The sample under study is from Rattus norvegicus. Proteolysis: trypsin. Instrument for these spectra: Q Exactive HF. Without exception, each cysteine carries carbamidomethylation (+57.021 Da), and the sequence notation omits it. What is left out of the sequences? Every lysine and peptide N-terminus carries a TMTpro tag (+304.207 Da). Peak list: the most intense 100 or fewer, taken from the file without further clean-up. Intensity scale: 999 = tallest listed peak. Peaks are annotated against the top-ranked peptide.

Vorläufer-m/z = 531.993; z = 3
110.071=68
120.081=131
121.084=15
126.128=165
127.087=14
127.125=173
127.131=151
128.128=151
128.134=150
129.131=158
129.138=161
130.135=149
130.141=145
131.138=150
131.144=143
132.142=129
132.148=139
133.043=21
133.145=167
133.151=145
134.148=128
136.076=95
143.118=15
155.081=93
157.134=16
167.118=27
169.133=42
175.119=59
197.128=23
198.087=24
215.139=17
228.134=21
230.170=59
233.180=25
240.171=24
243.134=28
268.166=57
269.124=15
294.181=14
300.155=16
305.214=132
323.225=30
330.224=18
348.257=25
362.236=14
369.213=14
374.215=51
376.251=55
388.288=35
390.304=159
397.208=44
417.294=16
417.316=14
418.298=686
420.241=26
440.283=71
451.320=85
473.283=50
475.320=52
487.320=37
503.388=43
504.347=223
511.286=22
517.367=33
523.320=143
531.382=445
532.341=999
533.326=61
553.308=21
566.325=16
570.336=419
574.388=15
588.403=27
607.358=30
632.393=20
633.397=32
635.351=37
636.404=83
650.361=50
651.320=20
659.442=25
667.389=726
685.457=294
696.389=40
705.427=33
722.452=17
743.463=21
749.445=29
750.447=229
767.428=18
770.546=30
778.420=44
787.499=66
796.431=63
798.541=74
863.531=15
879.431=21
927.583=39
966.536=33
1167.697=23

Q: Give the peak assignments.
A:
  175.119 y1
  374.215 y3
  473.283 y4
  570.336 y5
  667.389 y6
  796.431 y7
  966.536 y9
  418.298 b1
  685.457 b4
  798.541 b5
  927.583 b6
  553.308 y5-17
  650.361 y6-17
  778.420 y7-18
  390.304 a1
  503.388 a2
  770.546 a5
  127.087 PG-28 internal
  155.081 PG internal
  169.133 PV-28 internal
  197.128 PV internal
  215.139 LE-28 internal
  243.134 LE internal
  268.166 IPG internal
  294.181 PPV internal
  300.155 GLE internal
  397.208 PGLE internal
  305.214 intact tag
  126.128 tag reporter
  127.125 tag reporter
  127.131 tag reporter
  128.128 tag reporter
  128.134 tag reporter
  129.131 tag reporter
  129.138 tag reporter
  130.135 tag reporter
  130.141 tag reporter
  131.138 tag reporter
  131.144 tag reporter
  132.142 tag reporter
  132.148 tag reporter
  133.145 tag reporter
  133.151 tag reporter
  134.148 tag reporter

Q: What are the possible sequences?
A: LIPGLEPPVAQR [firm]